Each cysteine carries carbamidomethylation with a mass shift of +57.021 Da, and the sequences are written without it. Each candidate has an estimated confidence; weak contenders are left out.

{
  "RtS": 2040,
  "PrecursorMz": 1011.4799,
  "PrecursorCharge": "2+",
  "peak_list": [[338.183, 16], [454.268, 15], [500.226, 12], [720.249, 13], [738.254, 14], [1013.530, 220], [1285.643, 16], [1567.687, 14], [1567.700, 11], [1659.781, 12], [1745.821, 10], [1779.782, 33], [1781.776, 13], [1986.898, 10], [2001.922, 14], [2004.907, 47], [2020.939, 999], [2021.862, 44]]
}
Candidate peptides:
- GSAFHNENIDGVTINDYR [60%]
Neutral mass: 2020.945 Da
Annotated peaks: 338.183 y2, 1659.781 y14, 500.226 b5

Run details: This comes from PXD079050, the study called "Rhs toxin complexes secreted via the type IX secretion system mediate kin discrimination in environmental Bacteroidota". Taxon: Chryseobacterium nematophagum. Sample details: material: culture supernatant (secreted proteins); time: overnight culture; extract: TCA precipitation. Proteins were subjected to digestion with trypsin. MS instrument: timsTOF HT.